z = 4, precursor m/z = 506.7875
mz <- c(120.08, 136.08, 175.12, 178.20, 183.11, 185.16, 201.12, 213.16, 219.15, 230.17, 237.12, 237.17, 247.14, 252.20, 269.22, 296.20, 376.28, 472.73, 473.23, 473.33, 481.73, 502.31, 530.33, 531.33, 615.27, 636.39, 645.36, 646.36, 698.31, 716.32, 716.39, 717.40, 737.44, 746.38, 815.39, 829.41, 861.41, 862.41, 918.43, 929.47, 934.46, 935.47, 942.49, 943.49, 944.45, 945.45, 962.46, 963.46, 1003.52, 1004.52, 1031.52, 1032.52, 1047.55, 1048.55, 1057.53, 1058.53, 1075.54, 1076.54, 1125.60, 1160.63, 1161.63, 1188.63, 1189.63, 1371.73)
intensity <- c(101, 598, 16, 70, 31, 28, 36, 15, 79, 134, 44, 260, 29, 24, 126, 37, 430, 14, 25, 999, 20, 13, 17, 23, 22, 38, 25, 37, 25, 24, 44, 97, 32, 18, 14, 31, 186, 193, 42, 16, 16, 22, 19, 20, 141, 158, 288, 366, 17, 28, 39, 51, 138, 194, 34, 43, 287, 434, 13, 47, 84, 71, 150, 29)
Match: FVVRDEDTIIVTYPK[TMT6plex]
Estimated probability: 0.99
PTMs: a TMT 6/10/11-plex tag on K15
Chemical formula: C91[13C]4H151N20[15N]O27
Mass error: +0.8 ppm
Share of listed intensity explained: 67%
Backbone bonds with an ion: 11 of 14
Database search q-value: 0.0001
Protein's organism: Mus musculus
Peak annotations: y1 at 376.28 | y2 at 473.33 | y2++ at 237.17 | y3 at 636.39 | y4 at 737.44 | b2 at 247.14 | b4 at 502.31 | b6 at 746.38 | b7 at 861.41 | b8 at 962.46 | b8++ at 481.73 | b9 at 1075.54 | b10 at 1188.63 | b8-H2O at 944.45 | b8-H2O++ at 472.73 | b9-H2O at 1057.53 | a2 at 219.15 | a8 at 934.46 | a9 at 1047.55 | a10 at 1160.63 | int(VT-H2O) at 183.11 | int(IV-CO) at 185.16 | int(VT) at 201.12 | int(IV) at 213.16 | F immonium at 120.08 | Y immonium at 136.08 | cleaved tag at 230.17 | b7 iso1 at 862.41 | b8-H2O iso1 at 945.45 | b9-H2O iso1 at 1058.53

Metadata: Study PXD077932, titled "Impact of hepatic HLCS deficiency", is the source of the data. Sample organism: Mus musculus. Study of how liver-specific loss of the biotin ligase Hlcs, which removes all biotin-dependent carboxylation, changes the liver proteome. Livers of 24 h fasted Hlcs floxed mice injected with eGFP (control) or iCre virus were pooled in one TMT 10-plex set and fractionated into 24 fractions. Sample details: run type: fraction series; material: liver; genotype: Hlcs floxed; time: 24 h fasted; tmt mix: eGFP-injected control and iCre-injected Hlcs liver knockout; fraction: 1. Protease used: trypsin. Which instrument and fragmentation? Orbitrap Fusion Lumos and HCD.